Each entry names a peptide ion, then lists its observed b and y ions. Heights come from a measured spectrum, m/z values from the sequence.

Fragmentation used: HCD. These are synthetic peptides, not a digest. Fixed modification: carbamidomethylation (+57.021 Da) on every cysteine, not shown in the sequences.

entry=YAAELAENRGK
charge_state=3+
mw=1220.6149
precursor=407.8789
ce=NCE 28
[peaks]
(494.26 m/z, 999) "y9^2"
(529.78 m/z, 859) "y10^2"
(674.36 m/z, 679) "y6"
(394.22 m/z, 509) "y7^2"
(603.32 m/z, 390) "y5"
(787.44 m/z, 350) "y7"
(235.11 m/z, 330) "b2"
(458.75 m/z, 290) "y8^2"
(474.28 m/z, 230) "y4"
(337.68 m/z, 140) "y6^2"
(916.48 m/z, 70) "y8"
(237.64 m/z, 40) "y4^2"
(306.14 m/z, 40) "b3"
(204.13 m/z, 30) "y2"
(302.16 m/z, 30) "y5^2"
(435.19 m/z, 30) "b4"
(147.11 m/z, 20) "y1"
(360.24 m/z, 20) "y3"
(548.27 m/z, 10) "b5"
END

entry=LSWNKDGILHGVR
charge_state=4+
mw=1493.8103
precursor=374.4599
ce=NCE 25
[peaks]
(461.25 m/z, 999) "y12^3"
(554.81 m/z, 260) "y10^2"
(468.27 m/z, 250) "y4"
(331.21 m/z, 190) "y3"
(432.24 m/z, 170) "y11^3"
(234.64 m/z, 160) "y4^2"
(497.79 m/z, 130) "y9^2"
(581.35 m/z, 130) "y5"
(433.75 m/z, 110) "y8^2"
(175.12 m/z, 90) "y1"
(376.23 m/z, 80) "y7^2"
(866.48 m/z, 80) "y8"
(201.12 m/z, 70) "b2"
(291.18 m/z, 70) "y5^2"
(751.46 m/z, 60) "y7"
(801.39 m/z, 60) "b7"
(370.21 m/z, 40) "y10^3"
(387.20 m/z, 30) "b3"
(274.19 m/z, 20) "y2"
(514.28 m/z, 20) "b9^2"
(647.85 m/z, 20) "y11^2"
(914.47 m/z, 20) "b8"
END

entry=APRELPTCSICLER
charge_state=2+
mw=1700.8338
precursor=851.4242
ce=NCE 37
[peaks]
(1135.52 m/z, 999) "y9"
(175.12 m/z, 709) "y1"
(1248.61 m/z, 260) "y10"
(1377.65 m/z, 230) "y11"
(567.32 m/z, 200) "b5"
(767.38 m/z, 190) "y12^2"
(1527.73 m/z, 180) "b13"
(325.20 m/z, 140) "b3"
(454.24 m/z, 140) "b4"
(1012.49 m/z, 140) "b9"
(1125.57 m/z, 130) "b10"
(1038.47 m/z, 120) "y8"
(506.75 m/z, 90) "b9^2"
(777.39 m/z, 90) "y6"
(937.42 m/z, 90) "y7"
(577.28 m/z, 80) "y4"
(765.43 m/z, 70) "b7"
(815.91 m/z, 70) "y13^2"
(304.16 m/z, 60) "y2"
(925.46 m/z, 60) "b8"
(169.10 m/z, 50) "b2"
(1285.60 m/z, 50) "b11"
(383.22 m/z, 40) "b7^2"
(690.36 m/z, 40) "y5"
END

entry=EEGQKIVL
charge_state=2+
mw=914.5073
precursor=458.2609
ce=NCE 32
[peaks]
(132.10 m/z, 999) "y1"
(231.17 m/z, 394) "y2"
(685.35 m/z, 366) "b6"
(784.42 m/z, 183) "b7"
(472.35 m/z, 169) "y4"
(259.09 m/z, 141) "b2"
(572.27 m/z, 98) "b5"
(444.17 m/z, 84) "b4"
(786.47 m/z, 42) "y7"
END

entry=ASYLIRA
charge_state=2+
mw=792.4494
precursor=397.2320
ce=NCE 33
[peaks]
(472.32 m/z, 999) "y4"
(635.39 m/z, 679) "y5"
(359.24 m/z, 569) "y3"
(722.42 m/z, 310) "y6"
(159.08 m/z, 150) "b2"
(246.16 m/z, 110) "y2"
(704.41 m/z, 60) "b6"
(322.14 m/z, 20) "b3"
END

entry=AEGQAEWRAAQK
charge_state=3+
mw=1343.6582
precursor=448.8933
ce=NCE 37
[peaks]
(959.51 m/z, 999) "y8"
(201.09 m/z, 949) "b2"
(759.43 m/z, 849) "y6"
(147.11 m/z, 524) "y1"
(888.47 m/z, 524) "y7"
(380.22 m/z, 325) "y6^2"
(480.26 m/z, 275) "y8^2"
(572.80 m/z, 250) "y10^2"
(417.25 m/z, 175) "y4"
(999.46 m/z, 150) "b9"
(444.74 m/z, 125) "y7^2"
(275.17 m/z, 100) "y2"
(346.21 m/z, 100) "y3"
(386.17 m/z, 75) "b4"
(258.11 m/z, 50) "b3"
(287.18 m/z, 25) "y5^2"
END

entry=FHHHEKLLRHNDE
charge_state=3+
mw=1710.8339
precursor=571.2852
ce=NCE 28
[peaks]
(714.36 m/z, 999) "y11^2"
(285.13 m/z, 470) "b2"
(645.83 m/z, 300) "y10^2"
(783.37 m/z, 90) "y6"
(408.70 m/z, 80) "b6^2"
(422.19 m/z, 70) "b3"
(465.24 m/z, 60) "b7^2"
(577.30 m/z, 60) "y9^2"
(782.90 m/z, 60) "b12^2"
(896.46 m/z, 60) "y7"
(725.38 m/z, 50) "b11^2"
(148.06 m/z, 40) "y1"
(668.36 m/z, 40) "b10^2"
END

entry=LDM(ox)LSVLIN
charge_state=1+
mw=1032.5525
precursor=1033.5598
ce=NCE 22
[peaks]
(901.51 m/z, 999) "b8"
(788.42 m/z, 989) "b7"
(675.34 m/z, 539) "b6"
(576.27 m/z, 110) "b5"
(376.15 m/z, 100) "b3"
(489.24 m/z, 100) "b4"
(545.33 m/z, 50) "y5"
(458.30 m/z, 40) "y4"
(658.41 m/z, 30) "y6"
(246.14 m/z, 20) "y2"
(805.45 m/z, 20) "y7"
(359.23 m/z, 10) "y3"
END

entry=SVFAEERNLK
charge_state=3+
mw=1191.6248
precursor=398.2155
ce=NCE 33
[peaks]
(788.43 m/z, 999) "y6"
(859.46 m/z, 999) "y7"
(430.24 m/z, 739) "y7^2"
(503.77 m/z, 739) "y8^2"
(659.38 m/z, 549) "y5"
(147.11 m/z, 450) "y1"
(187.11 m/z, 370) "b2"
(530.34 m/z, 210) "y4"
(394.72 m/z, 170) "y6^2"
(330.20 m/z, 130) "y5^2"
(260.20 m/z, 100) "y2"
(374.24 m/z, 70) "y3"
(1006.53 m/z, 30) "y8"
(265.67 m/z, 20) "y4^2"
(334.18 m/z, 20) "b3"
(553.30 m/z, 20) "y9^2"
END

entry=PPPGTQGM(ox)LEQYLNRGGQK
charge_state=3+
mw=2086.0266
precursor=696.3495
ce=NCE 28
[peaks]
(946.97 m/z, 999) "y17^2"
(995.49 m/z, 250) "y18^2"
(195.11 m/z, 125) "b2"
(659.36 m/z, 125) "y6"
(772.44 m/z, 125) "y7"
(935.51 m/z, 125) "y8"
(147.11 m/z, 83) "y1"
(532.29 m/z, 83) "y9^2"
(782.35 m/z, 83) "b8"
(895.43 m/z, 83) "b9"
(898.44 m/z, 83) "y16^2"
(970.97 m/z, 83) "b18^2"
(1063.56 m/z, 83) "y9"
(468.26 m/z, 42) "y8^2"
(635.31 m/z, 42) "b7"
(1024.48 m/z, 42) "b10"
END

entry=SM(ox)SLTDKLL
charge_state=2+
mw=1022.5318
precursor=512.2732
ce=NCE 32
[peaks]
(235.07 m/z, 999) "b2"
(789.47 m/z, 819) "y7"
(132.10 m/z, 480) "y1"
(589.36 m/z, 440) "y5"
(322.11 m/z, 430) "b3"
(373.28 m/z, 230) "y3"
(245.19 m/z, 220) "y2"
(892.44 m/z, 200) "b8"
(651.27 m/z, 180) "b6"
(779.36 m/z, 180) "b7"
(488.31 m/z, 160) "y4"
(702.44 m/z, 160) "y6"
(435.19 m/z, 100) "b4"
(536.24 m/z, 90) "b5"
(390.18 m/z, 40) "b7^2"
(468.76 m/z, 30) "y8^2"
(446.73 m/z, 20) "b8^2"
END